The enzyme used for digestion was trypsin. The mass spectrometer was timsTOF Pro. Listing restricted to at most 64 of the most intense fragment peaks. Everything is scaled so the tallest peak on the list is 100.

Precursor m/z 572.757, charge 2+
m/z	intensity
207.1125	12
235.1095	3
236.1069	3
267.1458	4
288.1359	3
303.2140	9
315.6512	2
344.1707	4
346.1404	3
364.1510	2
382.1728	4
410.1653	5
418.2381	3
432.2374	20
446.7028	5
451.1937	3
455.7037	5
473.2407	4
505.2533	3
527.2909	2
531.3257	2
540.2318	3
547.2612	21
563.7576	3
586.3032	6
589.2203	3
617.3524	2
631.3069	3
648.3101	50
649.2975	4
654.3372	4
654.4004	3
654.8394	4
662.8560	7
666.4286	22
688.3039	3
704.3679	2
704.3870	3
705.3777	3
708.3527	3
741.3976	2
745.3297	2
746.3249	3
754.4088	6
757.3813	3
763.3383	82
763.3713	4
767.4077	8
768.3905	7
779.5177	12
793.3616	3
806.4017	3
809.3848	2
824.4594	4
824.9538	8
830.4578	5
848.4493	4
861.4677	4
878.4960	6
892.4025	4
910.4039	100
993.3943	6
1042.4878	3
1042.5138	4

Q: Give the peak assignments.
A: 432.24 (y_3 +AWR), 547.26 (y_4 +D), 648.31 (y_5 +T), 763.34 (y_6 +D), 910.40 (y_7 +F), 455.70 (y_7++), 235.11 (b_2 +SF), 382.17 (b_3 +F), 344.17 (y_2-NH3), 315.65 (y_5-H2O++), 745.33 (y_6-H2O), 746.32 (y_6-NH3), 892.40 (y_7-H2O), 446.70 (y_7-H2O++), 207.11 (a_2), 563.76 (p-H2O++), 346.14 (internal FDT-H2O), 364.15 (internal FDT)

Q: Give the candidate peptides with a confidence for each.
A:
1. SFFDTDAWR | 0.99

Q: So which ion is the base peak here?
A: m/z 910.4039 is assigned as y_7, that is, the last 7 residues (FDTDAWR), charge 1+.